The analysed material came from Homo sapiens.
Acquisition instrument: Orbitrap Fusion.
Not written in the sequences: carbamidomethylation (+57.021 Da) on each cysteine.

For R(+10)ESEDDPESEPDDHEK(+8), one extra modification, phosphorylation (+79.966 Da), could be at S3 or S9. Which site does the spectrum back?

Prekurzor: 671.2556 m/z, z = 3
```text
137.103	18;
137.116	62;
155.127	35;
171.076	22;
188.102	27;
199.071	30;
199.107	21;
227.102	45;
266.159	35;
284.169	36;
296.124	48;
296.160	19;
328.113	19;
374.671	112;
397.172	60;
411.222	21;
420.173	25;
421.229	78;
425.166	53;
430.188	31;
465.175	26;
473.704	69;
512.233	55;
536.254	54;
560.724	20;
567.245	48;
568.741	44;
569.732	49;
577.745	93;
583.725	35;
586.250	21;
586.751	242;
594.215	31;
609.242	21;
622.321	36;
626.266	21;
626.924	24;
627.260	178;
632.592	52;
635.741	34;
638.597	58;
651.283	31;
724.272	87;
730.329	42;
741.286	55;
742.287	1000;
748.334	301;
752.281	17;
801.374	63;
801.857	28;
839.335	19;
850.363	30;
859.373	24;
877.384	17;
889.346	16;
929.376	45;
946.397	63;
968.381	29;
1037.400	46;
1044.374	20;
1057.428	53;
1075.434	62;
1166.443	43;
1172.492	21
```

A fit to b4 at 512.233, b5 at 627.260 and b6 at 742.287 is obtained with S9 and not with S3. The residue carrying it is S9: R(+10)ESEDDPES(ph)EPDDHEK(+8).

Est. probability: 0.99
What each peak is:
y1	155.127
y2	284.169
y3	421.229
y4	536.254
y5	651.283
y6	748.334
y6 2+	374.671
y7	877.384
y8	1044.374
y10 2+	635.741
b2	296.160
b4	512.233
b5	627.260
b6	742.287
b7	839.335
b7 2+	420.173
b8	968.381
y1-H2O	137.116
y2-H2O	266.159
y6-H2O	730.329
y7-H2O	859.373
y7-H2O 2+	430.188
y8-H3PO4	946.397
y8-H3PO4 2+	473.704
y9-H3PO4	1075.434
y10-H3PO4	1172.492
y10-H3PO4 2+	586.751
b6-H2O	724.272
b9-H3PO4	1037.400
b10-H3PO4	1166.443
b10-H3PO4 2+	583.725
precursor-H3PO4 3+	638.597
internal PE-CO	199.107
internal PE	227.102
internal DDP	328.113
internal PDDH	465.175
internal PDDHE	594.215